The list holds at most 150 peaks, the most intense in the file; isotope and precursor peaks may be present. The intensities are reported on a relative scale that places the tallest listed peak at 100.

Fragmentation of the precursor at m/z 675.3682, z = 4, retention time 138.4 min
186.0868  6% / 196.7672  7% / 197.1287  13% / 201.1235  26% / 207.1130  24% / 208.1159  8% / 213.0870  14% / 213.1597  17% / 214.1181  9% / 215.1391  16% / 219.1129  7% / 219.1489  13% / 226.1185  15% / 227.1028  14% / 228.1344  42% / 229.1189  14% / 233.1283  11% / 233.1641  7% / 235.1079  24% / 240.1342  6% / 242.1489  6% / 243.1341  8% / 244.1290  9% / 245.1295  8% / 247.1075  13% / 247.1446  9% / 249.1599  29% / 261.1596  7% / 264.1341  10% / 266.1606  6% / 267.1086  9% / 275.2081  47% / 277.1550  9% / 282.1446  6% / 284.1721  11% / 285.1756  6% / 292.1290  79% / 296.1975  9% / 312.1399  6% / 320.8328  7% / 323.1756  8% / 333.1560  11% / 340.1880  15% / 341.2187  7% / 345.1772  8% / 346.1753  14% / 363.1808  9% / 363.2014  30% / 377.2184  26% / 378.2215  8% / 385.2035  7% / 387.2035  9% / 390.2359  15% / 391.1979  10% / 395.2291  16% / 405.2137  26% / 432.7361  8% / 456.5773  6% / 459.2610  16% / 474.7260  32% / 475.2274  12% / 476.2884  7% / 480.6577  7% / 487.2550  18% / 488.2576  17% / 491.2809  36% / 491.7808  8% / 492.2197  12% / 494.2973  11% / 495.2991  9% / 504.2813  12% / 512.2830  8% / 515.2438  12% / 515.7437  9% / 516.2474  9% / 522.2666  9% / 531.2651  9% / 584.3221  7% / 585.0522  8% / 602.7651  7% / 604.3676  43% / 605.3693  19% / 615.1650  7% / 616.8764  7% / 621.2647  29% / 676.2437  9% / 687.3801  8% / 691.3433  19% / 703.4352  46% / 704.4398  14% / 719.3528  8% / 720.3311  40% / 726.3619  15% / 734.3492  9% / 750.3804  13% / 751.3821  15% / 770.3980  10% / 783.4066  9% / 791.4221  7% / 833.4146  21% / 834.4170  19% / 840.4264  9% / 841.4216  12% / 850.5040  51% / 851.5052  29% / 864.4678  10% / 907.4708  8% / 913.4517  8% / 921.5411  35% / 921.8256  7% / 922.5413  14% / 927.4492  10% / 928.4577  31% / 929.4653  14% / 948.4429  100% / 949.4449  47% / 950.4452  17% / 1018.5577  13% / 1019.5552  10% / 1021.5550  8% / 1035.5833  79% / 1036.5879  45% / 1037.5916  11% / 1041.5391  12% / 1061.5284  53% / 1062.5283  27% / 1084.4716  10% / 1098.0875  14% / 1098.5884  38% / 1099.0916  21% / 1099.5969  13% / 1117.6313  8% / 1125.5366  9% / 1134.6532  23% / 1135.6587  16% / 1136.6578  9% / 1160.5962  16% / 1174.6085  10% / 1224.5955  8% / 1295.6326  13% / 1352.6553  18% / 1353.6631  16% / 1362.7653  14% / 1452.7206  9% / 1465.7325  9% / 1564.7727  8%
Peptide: VGAYLPGAHEEVIDIVNAFVLTDKK (99%)
Modifications: none
Chemical formula: C124H196N30O37
Calculated monoisotopic mass: 2697.4378 Da
Error: +2.2 ppm
Bonds covered: 14 of 24
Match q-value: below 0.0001
Order taken from the database: V1-A3, P6-I13
Ion assignments:
internal GAY: 292.1290
y9: 1035.5833
y7: 850.5040
y2: 275.2081
y6: 703.4352
y9 isotope: 1036.5879
y5: 604.3676
b3: 228.1344
y4: 491.2809
y8: 921.5411
a4: 363.2014
y7 isotope: 851.5052
internal PGAHEE: 621.2647
internal GAYL: 405.2137
y10: 1134.6532
y5 isotope: 605.3693
y10 isotope: 1135.6587
y3: 390.2359
b14 2+: 726.3619
internal PGA: 226.1185
y8 isotope: 922.5413
y20 2+: 1098.0875
y6 isotope: 704.4398
y12: 1362.7653
y9-NH3: 1018.5577
b5: 504.2813
internal PGAHE: 492.2197
y7 3+: 284.1721
internal NAF: 333.1560
y9 2nd isotope: 1037.5916
b4: 391.1979
y9-NH3 isotope: 1019.5552
internal PGAH: 363.1808
y10 2nd isotope: 1136.6578
internal TDK: 345.1772
y10-NH3: 1117.6313
a5: 476.2884

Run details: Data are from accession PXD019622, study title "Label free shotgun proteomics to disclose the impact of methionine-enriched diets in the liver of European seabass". Organism: Dicentrarchus labrax. Sample details: material: liver; time: 85 days of feeding. enzyme=trypsin. Instrument | Q Exactive.